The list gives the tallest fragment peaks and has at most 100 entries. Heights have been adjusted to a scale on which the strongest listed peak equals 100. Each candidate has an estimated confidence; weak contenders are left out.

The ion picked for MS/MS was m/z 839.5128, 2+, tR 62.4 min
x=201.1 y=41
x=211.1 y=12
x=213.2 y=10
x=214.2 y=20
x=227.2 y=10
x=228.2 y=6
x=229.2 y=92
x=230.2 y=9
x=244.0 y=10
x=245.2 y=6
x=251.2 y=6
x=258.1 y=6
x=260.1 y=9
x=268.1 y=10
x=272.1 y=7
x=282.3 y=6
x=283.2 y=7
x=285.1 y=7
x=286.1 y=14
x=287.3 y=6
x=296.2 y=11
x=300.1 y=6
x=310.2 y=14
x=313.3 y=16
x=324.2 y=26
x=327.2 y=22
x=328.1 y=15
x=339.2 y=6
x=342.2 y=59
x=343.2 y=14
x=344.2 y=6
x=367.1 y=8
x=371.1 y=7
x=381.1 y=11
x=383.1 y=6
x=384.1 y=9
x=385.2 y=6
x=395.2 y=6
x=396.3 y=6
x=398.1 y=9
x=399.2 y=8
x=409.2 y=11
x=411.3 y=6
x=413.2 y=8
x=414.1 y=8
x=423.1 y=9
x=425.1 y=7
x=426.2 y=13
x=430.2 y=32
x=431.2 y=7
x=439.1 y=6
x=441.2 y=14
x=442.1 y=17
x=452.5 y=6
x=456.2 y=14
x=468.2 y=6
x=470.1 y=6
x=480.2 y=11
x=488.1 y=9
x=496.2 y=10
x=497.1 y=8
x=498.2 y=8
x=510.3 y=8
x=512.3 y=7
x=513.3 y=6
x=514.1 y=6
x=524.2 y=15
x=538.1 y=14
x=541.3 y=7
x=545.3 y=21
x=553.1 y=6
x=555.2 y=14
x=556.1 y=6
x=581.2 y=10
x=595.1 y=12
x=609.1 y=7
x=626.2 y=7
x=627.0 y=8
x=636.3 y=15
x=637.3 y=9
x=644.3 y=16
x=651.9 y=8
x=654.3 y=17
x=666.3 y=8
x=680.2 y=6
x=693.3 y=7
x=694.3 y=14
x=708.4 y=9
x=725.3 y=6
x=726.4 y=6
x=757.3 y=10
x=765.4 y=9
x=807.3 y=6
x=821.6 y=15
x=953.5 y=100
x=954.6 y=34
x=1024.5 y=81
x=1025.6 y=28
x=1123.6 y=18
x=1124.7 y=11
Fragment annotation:
y2 +LK 260.1
y4 +GI 430.2
y5 +D 545.3
y6 +V 644.3
y7 +I 757.3
y9 +PV 953.5
y10 +A 1024.5
y11 +V 1123.6
b2 +EV 229.2
b3 +I 342.2
b4 +V 441.2
b5 +N 555.2
b6 +V 654.3
b2-18 211.1
b3-18 324.2
b4-18 423.1
b6-18 636.3
b7-17 708.4
a2 201.1
a4 or y4-17 413.2
y4 isotope 431.2
b5 isotope 556.1
y9 isotope 954.6
y10 isotope 1025.6
y11 isotope 1124.7
Candidates, best first:
1. EVIVNVAPVIVDGILK [almost certain]
Chemical formula: C78H136N18O22
Monoisotopic mass: 1677.0077 Da
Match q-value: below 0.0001
Source protein: Putative sigma L-dependent transcriptional regulator YqiR (yqiR, P54529)
Protein positions: 315-330
Order not shown by the fragments: E1-V2, P8-V9, G13-I14, L15-K16

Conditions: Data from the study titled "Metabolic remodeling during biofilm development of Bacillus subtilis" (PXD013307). Sample: Bacillus subtilis subsp. subtilis NCIB 3610 = ATCC 6051 = DSM 10. The sample: strain: NCIB 3610; material: pellicle biofilm cells; time: 28 h. Protease for the digest: trypsin. The method of fragmentation was HCD. Fragment masses are of low resolution, good to about 0.5 m/z.